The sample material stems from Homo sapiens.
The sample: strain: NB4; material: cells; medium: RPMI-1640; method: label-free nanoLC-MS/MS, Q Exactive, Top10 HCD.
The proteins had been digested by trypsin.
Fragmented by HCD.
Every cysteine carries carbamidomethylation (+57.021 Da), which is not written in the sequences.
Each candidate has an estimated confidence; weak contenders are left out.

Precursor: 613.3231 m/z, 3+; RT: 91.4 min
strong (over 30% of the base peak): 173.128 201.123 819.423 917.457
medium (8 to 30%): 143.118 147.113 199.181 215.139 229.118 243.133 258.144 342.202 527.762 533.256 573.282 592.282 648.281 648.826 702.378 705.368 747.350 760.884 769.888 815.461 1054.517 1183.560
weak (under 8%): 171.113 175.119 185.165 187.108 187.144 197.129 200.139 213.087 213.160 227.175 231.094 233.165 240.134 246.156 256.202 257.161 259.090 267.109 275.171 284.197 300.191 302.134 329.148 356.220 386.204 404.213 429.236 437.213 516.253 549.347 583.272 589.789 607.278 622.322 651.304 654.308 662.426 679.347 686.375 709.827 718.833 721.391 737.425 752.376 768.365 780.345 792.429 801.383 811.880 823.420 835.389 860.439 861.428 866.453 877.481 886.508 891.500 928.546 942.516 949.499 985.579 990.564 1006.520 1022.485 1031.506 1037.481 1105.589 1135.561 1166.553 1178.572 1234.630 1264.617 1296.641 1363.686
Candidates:
  SLVEIIEHGLVDEQ(deam)QK - very strong
PTMs: deamidation on Q14 | Elemental formula: C80H132N20O29 | Explained intensity: 69% | Protein match: Splicing factor 3B subunit 1 (SF3B1, O75533) | Neutral mass: 1836.947 Da
What each peak is: {"int(GL-CO)": 143.118, "y1": 147.113, "int(GL)": 171.113, "a2": 173.128, "int(LV-CO)": 185.165, "int(II-CO)": 199.181, "b2": 201.123, "int(LV)": 213.160, "int(EI-CO)": 215.139, "int(II)": 227.175, "int(VE)": 229.118, "int(EI)": 243.133, "y2-H2O": 257.161, "y2-NH3": 258.144, "int(EQ(deam))": 259.090, "int(EH)": 267.109, "y2": 275.171, "b3": 300.191, "int(LVE)": 342.202, "int(EII)": 356.220, "y3-H2O": 386.204, "y3": 404.213, "b4": 429.236, "int(IEHG)": 437.213, "y9++": 527.762, "y4": 533.256, "y10-H2O++": 583.272, "y10++": 592.282, "y5": 648.281, "y11++": 648.826, "y12++": 705.368, "y6": 747.350, "y13-H2O++": 760.884, "y13++": 769.888, "y14++": 819.423, "y7": 860.439, "y8": 917.457, "y9-NH3": 1037.481, "y9": 1054.517, "y10": 1183.560, "y11": 1296.641}